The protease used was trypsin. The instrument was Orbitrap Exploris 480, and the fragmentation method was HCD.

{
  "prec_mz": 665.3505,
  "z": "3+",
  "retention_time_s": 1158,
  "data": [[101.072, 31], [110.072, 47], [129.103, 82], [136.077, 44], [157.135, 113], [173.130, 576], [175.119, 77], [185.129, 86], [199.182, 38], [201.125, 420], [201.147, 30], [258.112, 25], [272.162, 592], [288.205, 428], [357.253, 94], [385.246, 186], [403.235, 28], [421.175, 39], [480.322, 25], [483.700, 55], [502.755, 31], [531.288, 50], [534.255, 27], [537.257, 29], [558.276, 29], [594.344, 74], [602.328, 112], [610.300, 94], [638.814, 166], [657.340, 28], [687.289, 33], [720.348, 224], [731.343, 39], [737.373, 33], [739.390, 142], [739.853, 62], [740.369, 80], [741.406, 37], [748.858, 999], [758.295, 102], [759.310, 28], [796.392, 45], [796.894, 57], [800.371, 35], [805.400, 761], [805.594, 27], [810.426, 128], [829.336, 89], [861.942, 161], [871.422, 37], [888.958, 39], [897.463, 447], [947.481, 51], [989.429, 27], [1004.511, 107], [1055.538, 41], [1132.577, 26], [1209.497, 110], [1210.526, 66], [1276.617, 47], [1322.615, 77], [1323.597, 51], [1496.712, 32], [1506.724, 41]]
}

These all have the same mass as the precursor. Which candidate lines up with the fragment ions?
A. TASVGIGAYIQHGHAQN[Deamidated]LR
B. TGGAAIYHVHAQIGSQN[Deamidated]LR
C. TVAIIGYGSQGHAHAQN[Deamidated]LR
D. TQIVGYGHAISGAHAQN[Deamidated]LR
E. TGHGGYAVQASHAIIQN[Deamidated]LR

Option: C; peptide: TVAIIGYGSQGHAHAQN[Deamidated]LR.

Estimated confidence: firm
Ions assigned: 175.119 -> y1, 288.205 -> y2, 403.235 -> y3, 531.288 -> y4, 602.328 -> y5, 739.390 -> y6, 810.426 -> y7, 947.481 -> y8, 1004.511 -> y9, 502.755 -> y9 2+, 1132.577 -> y10, 610.300 -> y11 2+, 1276.617 -> y12, 638.814 -> y12 2+, 720.348 -> y13 2+, 1496.712 -> y14, 748.858 -> y14 2+, 805.400 -> y15 2+, 861.942 -> y16 2+, 897.463 -> y17 2+, 201.125 -> b2, 272.162 -> b3, 385.246 -> b4, 558.276 -> y10-NH3 2+, 739.853 -> y14-H2O 2+, 796.894 -> y15-NH3 2+, 888.958 -> y17-NH3 2+, 480.322 -> b5-H2O, 173.130 -> a2, 357.253 -> a4, 157.135 -> internal-AI-CO, 185.129 -> internal-AI, 101.072 -> Q immonium, 110.072 -> H immonium, 136.077 -> Y immonium